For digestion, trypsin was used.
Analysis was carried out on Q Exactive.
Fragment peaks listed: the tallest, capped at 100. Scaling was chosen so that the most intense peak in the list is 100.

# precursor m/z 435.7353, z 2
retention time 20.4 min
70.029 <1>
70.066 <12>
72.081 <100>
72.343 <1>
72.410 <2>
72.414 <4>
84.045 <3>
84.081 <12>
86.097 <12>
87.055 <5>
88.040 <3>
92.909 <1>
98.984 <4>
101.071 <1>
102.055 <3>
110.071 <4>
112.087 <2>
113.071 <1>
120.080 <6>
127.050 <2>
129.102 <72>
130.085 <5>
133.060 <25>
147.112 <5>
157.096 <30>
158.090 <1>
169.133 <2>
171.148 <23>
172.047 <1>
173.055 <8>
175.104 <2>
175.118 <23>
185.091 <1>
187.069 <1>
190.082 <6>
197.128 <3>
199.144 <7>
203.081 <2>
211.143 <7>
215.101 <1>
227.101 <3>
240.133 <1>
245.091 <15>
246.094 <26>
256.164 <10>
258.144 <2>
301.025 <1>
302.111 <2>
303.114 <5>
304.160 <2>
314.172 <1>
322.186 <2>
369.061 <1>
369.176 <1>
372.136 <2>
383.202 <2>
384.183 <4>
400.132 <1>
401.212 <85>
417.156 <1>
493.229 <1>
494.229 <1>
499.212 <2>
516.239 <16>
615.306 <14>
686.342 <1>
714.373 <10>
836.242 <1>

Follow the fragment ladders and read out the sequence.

Taking the precursor at m/z 435.7353 with its charge of 2+, we get a neutral mass of 869.456 Da.

With water plus a proton (19.018) as the starting point, the y ladder from the C-terminus reads:
y1 175.118: +156.100 = R
y2 304.160: +129.042 = E
y3 401.212: +97.052 = P
y4 516.239: +115.027 = D
y5 615.306: +99.067 = V
y6 714.373: +99.067 = V
Gap from the last y ion to MH+: 156.09 = a gap (could be R, or G + V, in either order)

b series, N-terminal residue first, counted from a proton (1.007):
b? 157.096: +156.089 = a gap (could be R, or G + V, in either order)
b? 256.164: +99.068 = V

The steps fix (156.089 Da)VVDPER, where a mass stands for residues that they leave open.

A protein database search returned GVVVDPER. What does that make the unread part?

156.089 = GV (calculated 156.090)
The peptide's calculated mass is 869.461 Da.

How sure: confident
Identified fragments: immonium V (72.08); y3 (401.21); a2 (129.10); b2 (157.10); y1 (175.12); int VV-CO (171.15); y4 (516.24); y5 (615.31); immonium P (70.07); b3 (256.16); y6 (714.37); int VV (199.14); y3-NH3 (384.18); immonium E-H2O (84.05); immonium E (102.06); int PE (227.10); immonium D (88.04); y2 (304.16); y3-H2O (383.20); immonium R-NH3 (112.09); y4-NH3 (499.21); int VVD (314.17); int VD (215.10); y1-NH3 (158.09)